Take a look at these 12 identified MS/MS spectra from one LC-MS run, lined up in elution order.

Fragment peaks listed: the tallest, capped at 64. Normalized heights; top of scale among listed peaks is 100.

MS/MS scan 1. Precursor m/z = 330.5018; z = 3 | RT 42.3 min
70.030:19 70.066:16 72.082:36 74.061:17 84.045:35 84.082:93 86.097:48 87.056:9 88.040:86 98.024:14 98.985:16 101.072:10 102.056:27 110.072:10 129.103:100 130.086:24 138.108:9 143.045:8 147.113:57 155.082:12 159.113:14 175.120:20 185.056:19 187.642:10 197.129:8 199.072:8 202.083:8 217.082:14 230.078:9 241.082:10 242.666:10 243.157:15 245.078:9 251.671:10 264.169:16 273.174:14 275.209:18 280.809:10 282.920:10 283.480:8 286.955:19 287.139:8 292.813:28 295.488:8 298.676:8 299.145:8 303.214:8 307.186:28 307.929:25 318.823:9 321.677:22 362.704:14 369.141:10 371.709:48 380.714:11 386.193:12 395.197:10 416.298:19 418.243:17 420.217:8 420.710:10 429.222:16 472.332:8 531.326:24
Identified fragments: 147.11: y(1) +K | 74.06: y(1)^2 | 275.21: y(2) +K | 138.11: y(2)^2 | 187.64: y(3)^2 +V | 251.67: y(4)^2 +Q | 380.71: y(6)^2 +EE | 230.08: b(2) +DN | 129.10: y(1)-H2O | 130.09: y(1)-NH3 | 243.16: y(4)-NH3^2 | 307.19: y(5)-H2O^2 | 371.71: y(6)-H2O^2 | 429.22: y(7)-NH3^2 | 88.04: a(1) | 202.08: a(2) | 72.08: imm. V | 84.05: imm. E-H2O | 84.08: imm. K-NH3 | 87.06: imm. N | 101.07: imm. Q | 102.06: imm. E
Putative IDs:
- DNEEQVKK - 98%
Formula: C40H68N12O17 | Bonds covered: 5 of 7 | Protein match: Nucleolar protein 13 (NOP13, P53883)

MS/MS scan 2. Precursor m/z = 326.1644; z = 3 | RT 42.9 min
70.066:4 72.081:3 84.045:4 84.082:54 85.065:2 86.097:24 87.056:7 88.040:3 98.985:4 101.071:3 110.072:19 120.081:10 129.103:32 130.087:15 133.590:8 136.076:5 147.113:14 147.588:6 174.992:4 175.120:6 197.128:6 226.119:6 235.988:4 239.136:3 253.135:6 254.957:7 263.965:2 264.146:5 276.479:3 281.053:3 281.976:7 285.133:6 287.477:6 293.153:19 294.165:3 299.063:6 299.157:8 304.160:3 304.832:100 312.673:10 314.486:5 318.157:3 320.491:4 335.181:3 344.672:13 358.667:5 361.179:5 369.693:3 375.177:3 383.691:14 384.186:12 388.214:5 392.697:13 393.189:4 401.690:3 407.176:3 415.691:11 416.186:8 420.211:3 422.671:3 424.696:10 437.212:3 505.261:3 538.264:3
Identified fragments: 147.11: y(1) +K | 420.21: y(6)^2 | 294.17: b(2) +HR | 147.59: b(2)^2 | 285.13: b(4)^2 +M[Oxidation]Q | 358.67: b(5)^2 +F | 415.69: b(6)^2 +N | 129.10: y(1)-H2O | 130.09: y(1)-NH3 | 388.21: y(6)-CH4SO^2 | 505.26: b(4)-CH4SO | 407.18: b(6)-NH3^2 | 304.83: precursor-CH4SO^3 | 320.49: precursor-NH3^3 | 84.05: imm. Q-NH3 | 84.08: imm. K-NH3 | 87.06: imm. N | 101.07: imm. Q | 110.07: imm. H | 120.08: imm. F
Putative IDs:
- HRM[Oxidation]QFNK - 98%
Formula: C41H65N15O11S | Bonds covered: 5 of 6 | Protein match: RNA polymerase-associated protein RTF1 (RTF1, P53064)

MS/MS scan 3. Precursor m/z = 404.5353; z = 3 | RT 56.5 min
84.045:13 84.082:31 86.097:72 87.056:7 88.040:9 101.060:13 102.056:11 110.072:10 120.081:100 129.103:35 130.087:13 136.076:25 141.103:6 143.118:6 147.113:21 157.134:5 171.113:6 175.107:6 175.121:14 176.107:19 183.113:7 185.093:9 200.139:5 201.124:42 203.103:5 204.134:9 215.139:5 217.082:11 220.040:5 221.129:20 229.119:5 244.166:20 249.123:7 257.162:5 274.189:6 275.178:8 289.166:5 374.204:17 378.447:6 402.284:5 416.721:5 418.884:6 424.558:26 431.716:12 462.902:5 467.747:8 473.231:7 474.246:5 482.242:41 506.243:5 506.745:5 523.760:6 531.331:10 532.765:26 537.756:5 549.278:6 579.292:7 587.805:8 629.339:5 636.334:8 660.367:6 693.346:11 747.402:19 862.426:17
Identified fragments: 175.12: y(1) +R | 274.19: y(2) +V | 402.28: y(3) +K | 531.33: y(4) +E | 660.37: y(5) +E | 747.40: y(6) +S | 374.20: y(6)^2 | 862.43: y(7) +D | 431.72: y(7)^2 | 482.24: y(8)^2 +T | 532.77: y(9)^2 +T | 249.12: b(2) +FT | 257.16: y(2)-NH3 | 473.23: y(8)-H2O^2 | 523.76: y(9)-H2O^2 | 221.13: a(2) | 84.05: imm. E-H2O | 84.08: imm. K-NH3 | 88.04: imm. D | 102.06: imm. E | 120.08: imm. F
Putative IDs:
- FTTDSEEKVR - 99%
Formula: C51H82N14O20 | Bonds covered: 9 of 9 | Protein match: 5'-3' exoribonuclease 1 (XRN1, P22147)

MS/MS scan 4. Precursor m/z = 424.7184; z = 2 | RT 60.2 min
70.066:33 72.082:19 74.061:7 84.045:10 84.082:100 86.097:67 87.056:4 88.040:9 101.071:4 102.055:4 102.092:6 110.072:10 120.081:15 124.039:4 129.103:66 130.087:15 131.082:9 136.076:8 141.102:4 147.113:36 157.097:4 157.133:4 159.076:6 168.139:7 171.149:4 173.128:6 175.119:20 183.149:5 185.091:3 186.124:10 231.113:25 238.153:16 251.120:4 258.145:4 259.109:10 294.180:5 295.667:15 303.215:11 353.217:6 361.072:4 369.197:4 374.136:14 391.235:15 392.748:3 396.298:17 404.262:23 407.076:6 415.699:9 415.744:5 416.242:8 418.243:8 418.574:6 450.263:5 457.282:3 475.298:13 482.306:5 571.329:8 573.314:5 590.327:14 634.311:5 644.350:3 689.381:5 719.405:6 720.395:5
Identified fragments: 175.12: y(1) +R | 303.22: y(2) +K | 404.26: y(3) +T | 475.30: y(4) +A | 238.15: y(4)^2 | 590.33: y(5) +D | 295.67: y(5)^2 | 259.11: b(2) +[Gln->pyro-Glu]-QF | 374.14: b(3) +D | 84.05: a(1) | 231.11: a(2) | 74.06: imm. T | 84.08: imm. K-NH3 | 88.04: imm. D | 101.07: imm. Q | 120.08: imm. F
Putative IDs:
- [Gln->pyro-Glu]-QFDATKR - 99%
Formula: C37H57N11O12 | Bonds covered: 5 of 6 | Protein match: Serine/arginine (SR)-type shuttling mRNA binding protein GBP2 (GBP2, P25555)

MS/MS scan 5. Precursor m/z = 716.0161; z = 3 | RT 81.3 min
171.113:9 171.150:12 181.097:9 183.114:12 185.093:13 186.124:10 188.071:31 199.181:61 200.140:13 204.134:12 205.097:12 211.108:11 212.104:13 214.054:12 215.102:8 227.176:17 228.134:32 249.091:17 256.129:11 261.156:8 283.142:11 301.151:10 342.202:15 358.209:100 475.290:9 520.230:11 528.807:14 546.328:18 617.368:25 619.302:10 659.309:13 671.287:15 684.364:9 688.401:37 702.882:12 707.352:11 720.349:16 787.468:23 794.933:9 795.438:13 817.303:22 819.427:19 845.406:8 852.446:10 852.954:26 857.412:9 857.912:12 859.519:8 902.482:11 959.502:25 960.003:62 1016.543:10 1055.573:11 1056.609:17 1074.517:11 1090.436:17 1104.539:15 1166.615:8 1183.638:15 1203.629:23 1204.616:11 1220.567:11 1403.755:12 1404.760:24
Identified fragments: 204.13: y(2) +GK | 475.29: y(5) +ASI | 546.33: y(6) +A | 617.37: y(7) +A | 688.40: y(8) +A | 787.47: y(9) +V | 1056.61: y(12) +PTA | 528.81: y(12)^2 | 1090.44: b(10) | 186.12: y(2)-H2O | 185.09: b(2)-H2O | 256.13: b(3)-H2O
Putative IDs:
- TTAPEM[Oxidation]EQADPTAVAAAASIGK - 90%
Formula: C89H148N24O35S | Bonds covered: 7 of 21 | Protein match: Eisosome protein SEG1 (SEG1, Q04279)

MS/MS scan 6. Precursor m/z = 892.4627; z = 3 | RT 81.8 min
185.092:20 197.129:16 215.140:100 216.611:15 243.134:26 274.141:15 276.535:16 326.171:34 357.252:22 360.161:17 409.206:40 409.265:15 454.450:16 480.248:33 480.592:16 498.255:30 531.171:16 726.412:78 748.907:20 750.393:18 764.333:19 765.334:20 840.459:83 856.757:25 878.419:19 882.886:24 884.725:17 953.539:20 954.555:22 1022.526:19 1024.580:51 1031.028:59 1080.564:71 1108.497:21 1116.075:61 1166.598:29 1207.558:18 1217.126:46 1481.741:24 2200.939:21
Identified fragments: 357.25: y(3) +PLK | 726.41: y(7) | 840.46: y(8) +N | 953.54: y(9) +I | 1024.58: y(10) +A | 1481.74: y(14) | 1031.03: y(19)^2 | 1080.56: y(20)^2 +V | 1116.08: y(21)^2 +A | 1166.60: y(22)^2 +T | 1217.13: y(23)^2 +T | 243.13: b(2) +EI | 1022.53: y(19)-NH3^2 | 326.17: b(3)-H2O | 498.26: b(5)-H2O | 215.14: a(2) | 185.09: PS internal | 274.14: TTA internal
Putative IDs:
- EITTAVNTNIHDENVAINPSNAPLK - 90%
Formula: C114H187N33O41 | Bonds covered: 11 of 24 | Protein match: ATP-dependent RNA helicase DBP7 (DBP7, P36120)

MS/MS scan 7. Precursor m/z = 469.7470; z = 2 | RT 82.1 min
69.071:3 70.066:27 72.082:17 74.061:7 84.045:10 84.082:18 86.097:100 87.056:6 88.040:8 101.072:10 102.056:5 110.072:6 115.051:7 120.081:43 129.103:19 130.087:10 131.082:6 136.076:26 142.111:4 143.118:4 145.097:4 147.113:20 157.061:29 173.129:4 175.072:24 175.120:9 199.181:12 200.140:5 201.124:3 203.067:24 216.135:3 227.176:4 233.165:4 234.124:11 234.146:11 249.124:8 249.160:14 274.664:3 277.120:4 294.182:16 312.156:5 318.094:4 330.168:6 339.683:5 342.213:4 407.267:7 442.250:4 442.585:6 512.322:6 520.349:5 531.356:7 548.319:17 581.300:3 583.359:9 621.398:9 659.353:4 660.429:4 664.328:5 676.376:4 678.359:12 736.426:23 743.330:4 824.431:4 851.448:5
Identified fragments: 147.11: y(1) +K | 294.18: y(2) +F | 407.27: y(3) +L | 520.35: y(4) +L | 621.40: y(5) +T | 736.43: y(6) +D | 851.45: y(7) +D | 203.07: b(2) +SD | 318.09: b(3) +D | 129.10: y(1)-H2O | 130.09: y(1)-NH3 | 175.07: a(2) | 199.18: LL-CO internal | 227.18: LL internal | 312.16: DTL-H2O internal | 330.17: DTL internal | 74.06: imm. T | 84.08: imm. K-NH3 | 86.10: imm. L/I | 88.04: imm. D | 120.08: imm. F
Putative IDs:
- SDDTLLFK - 99%
Formula: C42H67N9O15 | Bonds covered: 7 of 7 | Protein match: Translation machinery-associated protein 64 (TMA64, Q04600)

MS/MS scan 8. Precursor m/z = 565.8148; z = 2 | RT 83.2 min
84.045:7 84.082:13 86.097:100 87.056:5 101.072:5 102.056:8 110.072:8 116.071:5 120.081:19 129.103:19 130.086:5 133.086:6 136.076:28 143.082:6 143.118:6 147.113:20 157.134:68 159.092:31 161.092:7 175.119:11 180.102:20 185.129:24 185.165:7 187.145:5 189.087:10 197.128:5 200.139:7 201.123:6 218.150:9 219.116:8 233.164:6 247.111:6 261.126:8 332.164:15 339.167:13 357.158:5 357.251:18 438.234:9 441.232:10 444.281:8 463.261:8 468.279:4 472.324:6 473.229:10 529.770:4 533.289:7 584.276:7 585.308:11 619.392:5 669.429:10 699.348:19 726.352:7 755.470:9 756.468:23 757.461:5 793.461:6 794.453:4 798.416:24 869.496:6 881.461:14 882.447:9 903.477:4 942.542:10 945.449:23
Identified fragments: 147.11: y(1) +K | 357.25: y(3) +PI | 669.43: y(6) +AIQ | 756.47: y(7) +S | 942.54: y(8) +W | 189.09: b(2) +ST | 129.10: y(1)-H2O | 130.09: y(1)-NH3 | 468.28: y(4)-NH3 | 463.26: y(8)-NH3^2 | 357.16: b(3)-H2O | 161.09: a(2) | 84.05: imm. Q-NH3 | 84.08: imm. K-NH3 | 86.10: imm. L/I | 101.07: imm. Q | 159.09: imm. W
Putative IDs:
- STWSAIQPIK - 99%
Formula: C52H83N13O15 | Bonds covered: 5 of 9 | Protein match: Poly(A) RNA polymerase protein 2 (PAP2, P53632)

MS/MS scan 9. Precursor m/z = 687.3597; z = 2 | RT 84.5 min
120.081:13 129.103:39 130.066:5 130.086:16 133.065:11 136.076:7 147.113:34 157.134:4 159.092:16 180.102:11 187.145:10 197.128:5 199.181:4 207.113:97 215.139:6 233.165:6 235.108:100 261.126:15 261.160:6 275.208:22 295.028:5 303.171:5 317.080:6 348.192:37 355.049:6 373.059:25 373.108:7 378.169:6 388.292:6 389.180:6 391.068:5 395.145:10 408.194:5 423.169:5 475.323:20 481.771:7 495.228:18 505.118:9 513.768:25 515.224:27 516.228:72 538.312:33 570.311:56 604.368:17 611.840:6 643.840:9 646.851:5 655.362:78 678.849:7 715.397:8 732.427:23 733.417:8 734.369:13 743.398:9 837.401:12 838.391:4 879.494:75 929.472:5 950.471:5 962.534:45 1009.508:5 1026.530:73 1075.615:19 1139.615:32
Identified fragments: 147.11: y(1) +K | 275.21: y(2) +K | 388.29: y(3) +L | 475.32: y(4) +S | 604.37: y(5) +E | 732.43: y(6) +Q | 879.49: y(7) +F | 1026.53: y(8) +M[Oxidation] | 513.77: y(8)^2 | 1139.62: y(9) +I | 570.31: y(9)^2 | 643.84: y(10)^2 +F | 235.11: b(2) +SF | 348.19: b(3) +I | 495.23: b(4) +M[Oxidation] | 129.10: y(1)-H2O | 130.09: y(1)-NH3 | 715.40: y(6)-NH3 | 962.53: y(8)-CH4SO | 1009.51: y(8)-NH3 | 481.77: y(8)-CH4SO^2 | 1075.62: y(9)-CH4SO | 538.31: y(9)-CH4SO^2 | 207.11: a(2) | 655.36: precursor-CH4SO^2 | 678.85: precursor-NH3^2 | 233.17: FI-CO internal | 261.13: IM[Oxidation] internal | 261.16: FI internal | 408.19: FIM[Oxidation] internal | 423.17: M[Oxidation]FQ internal | 120.08: imm. F
Putative IDs:
- SFIM[Oxidation]FQESLKK - 99%
Formula: C63H100N14O18S | Bonds covered: 10 of 10 | Protein match: RNA polymerase-associated protein CTR9 (CTR9, P89105)

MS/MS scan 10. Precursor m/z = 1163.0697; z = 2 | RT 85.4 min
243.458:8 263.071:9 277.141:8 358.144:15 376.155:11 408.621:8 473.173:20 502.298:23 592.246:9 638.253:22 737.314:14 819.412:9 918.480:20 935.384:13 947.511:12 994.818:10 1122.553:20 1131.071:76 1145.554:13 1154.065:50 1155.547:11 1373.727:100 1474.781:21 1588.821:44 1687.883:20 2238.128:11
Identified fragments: 502.30: y(4) | 819.41: y(7) +TTD | 947.51: y(8) +K | 1373.73: y(12) | 1474.78: y(13) +T | 1588.82: y(14) +N | 1687.88: y(15) +V | 376.16: b(3) +EVM[Oxidation] | 638.25: b(5) +DF | 737.31: b(6) +V | 358.14: b(3)-H2O | 473.17: b(4)-H2O | 935.38: b(8)-NH3 | 1131.07: precursor-CH4SO^2 | 1154.07: precursor-H2O^2 | 263.07: M[Oxidation]D internal
Putative IDs:
- EVM[Oxidation]DFVNTPLTDKTTDEVVR - 90%
Formula: C99H161N25O37S | Bonds covered: 8 of 19 | Protein match: RNA polymerase-associated protein RTF1 (RTF1, P53064)

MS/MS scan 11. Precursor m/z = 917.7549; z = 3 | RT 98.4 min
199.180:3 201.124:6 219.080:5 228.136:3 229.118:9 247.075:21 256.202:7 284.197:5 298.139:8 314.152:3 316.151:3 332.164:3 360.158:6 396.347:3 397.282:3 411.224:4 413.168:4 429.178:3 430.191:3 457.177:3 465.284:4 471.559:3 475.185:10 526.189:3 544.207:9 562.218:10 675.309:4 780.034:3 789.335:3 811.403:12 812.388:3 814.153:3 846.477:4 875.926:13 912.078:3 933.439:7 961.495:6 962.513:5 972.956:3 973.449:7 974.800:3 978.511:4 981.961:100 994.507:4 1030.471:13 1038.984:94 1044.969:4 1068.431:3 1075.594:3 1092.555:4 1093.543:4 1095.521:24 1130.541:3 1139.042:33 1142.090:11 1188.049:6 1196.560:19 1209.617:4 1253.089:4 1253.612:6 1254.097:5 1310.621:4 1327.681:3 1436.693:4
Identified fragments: 811.40: y(13)^2 | 875.93: y(14)^2 +E | 933.44: y(15)^2 +D | 981.96: y(16)^2 +P | 1038.98: y(17)^2 +N | 1095.52: y(18)^2 +I | 1139.04: y(19)^2 +S | 1196.56: y(20)^2 +D | 1253.09: y(21)^2 +L | 1310.62: y(22)^2 +D | 247.08: b(2) +MD | 360.16: b(3) +L | 475.19: b(4) +D | 562.22: b(5) +S | 675.31: b(6) +I | 789.34: b(7) +N | 972.96: y(16)-H2O^2 | 973.45: y(16)-NH3^2 | 1030.47: y(17)-NH3^2 | 1130.54: y(19)-NH3^2 | 1188.05: y(20)-NH3^2 | 457.18: b(4)-H2O | 544.21: b(5)-H2O | 219.08: a(2) | 332.16: a(3) | 912.08: precursor-NH3^3 | 201.12: SI internal | 228.14: IN internal | 229.12: DL internal | 298.14: LDS-H2O internal | 316.15: LDS internal | 430.19: DSIN internal
Putative IDs:
- MDLDSINPDETEEEFQNRVNSIR - 90%
Formula: C113H179N33O45S | Bonds covered: 10 of 22 | Protein match: 5'-3' exoribonuclease 1 (XRN1, P22147)

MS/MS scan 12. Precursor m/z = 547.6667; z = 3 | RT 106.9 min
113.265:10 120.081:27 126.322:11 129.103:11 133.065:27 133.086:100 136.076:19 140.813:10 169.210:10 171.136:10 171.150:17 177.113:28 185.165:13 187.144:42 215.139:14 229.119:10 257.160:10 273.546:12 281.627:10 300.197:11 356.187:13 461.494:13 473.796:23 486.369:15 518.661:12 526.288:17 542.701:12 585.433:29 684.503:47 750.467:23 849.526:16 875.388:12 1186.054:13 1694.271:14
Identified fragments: 187.14: y(3)^2 +LLK | 486.37: y(4) +I | 585.43: y(5) +V | 684.50: y(6) +V | 215.14: b(2) +TI | 129.10: y(1)-H2O | 526.29: b(5)-H2O
Putative IDs:
- TIETVEGGGIVVILLK - 90%
Formula: C75H133N17O23 | Bonds covered: 5 of 15 | Protein match: RNA cytidine acetyltransferase (KRE33, P53914)

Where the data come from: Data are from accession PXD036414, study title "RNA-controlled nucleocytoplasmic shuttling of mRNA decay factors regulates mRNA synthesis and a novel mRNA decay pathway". Organism(s): Saccharomyces cerevisiae. The protease used was trypsin. MS instrument: Q Exactive | fragmentation: HCD.